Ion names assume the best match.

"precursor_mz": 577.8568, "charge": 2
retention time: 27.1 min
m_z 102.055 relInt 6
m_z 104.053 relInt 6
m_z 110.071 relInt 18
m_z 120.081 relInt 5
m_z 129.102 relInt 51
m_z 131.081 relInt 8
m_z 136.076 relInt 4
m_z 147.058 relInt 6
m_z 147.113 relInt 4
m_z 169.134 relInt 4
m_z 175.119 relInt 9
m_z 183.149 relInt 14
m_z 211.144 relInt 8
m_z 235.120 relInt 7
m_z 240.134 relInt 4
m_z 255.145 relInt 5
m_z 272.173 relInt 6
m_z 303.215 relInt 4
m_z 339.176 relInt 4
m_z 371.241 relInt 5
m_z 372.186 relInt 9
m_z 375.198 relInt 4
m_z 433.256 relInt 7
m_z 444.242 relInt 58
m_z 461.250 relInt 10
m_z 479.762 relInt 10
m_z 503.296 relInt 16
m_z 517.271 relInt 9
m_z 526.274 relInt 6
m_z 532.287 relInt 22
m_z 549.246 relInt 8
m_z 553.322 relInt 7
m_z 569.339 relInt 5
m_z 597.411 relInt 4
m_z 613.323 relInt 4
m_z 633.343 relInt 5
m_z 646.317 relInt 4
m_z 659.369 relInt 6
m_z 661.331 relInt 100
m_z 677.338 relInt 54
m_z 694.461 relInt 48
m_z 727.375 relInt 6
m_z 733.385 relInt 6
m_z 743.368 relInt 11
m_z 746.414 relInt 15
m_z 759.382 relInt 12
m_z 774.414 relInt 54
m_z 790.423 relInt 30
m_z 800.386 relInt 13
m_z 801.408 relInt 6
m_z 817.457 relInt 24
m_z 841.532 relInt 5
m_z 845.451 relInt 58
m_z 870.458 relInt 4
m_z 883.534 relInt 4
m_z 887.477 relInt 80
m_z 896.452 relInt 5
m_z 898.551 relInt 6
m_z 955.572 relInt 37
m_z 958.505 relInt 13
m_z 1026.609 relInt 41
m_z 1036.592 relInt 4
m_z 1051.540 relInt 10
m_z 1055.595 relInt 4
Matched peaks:
* 120.081 = F immonium
* 175.119 = y1
* 240.134 = b3-17
* 255.145 = y2-17
* 272.173 = y2
* 371.241 = y3
* 433.256 = a5
* 461.250 = b5
* 569.339 = p-17^2
* 597.411 = y5
* 694.461 = y6
* 841.532 = y7
* 883.534 = b9
* 898.551 = y8
* 955.572 = y9
* 1026.609 = y10
Best candidate: KAGGFPLIVPR, very strong
Modifications: none
Monoisotopic mass: 1153.6972 Da
Mass error: +1.6 ppm
Matched intensity: 20%
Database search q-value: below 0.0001
Protein match: 3-deoxy-D-manno-octulosonic acid transferase (Amuc_0474, B2UNU2)
Taxon: Akkermansia muciniphila

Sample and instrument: The sample comes from Akkermansia muciniphila ATCC BAA-835. Proteins were proteolysed with trypsin. Spectra were recorded on Orbitrap Exploris 480 using HCD fragmentation.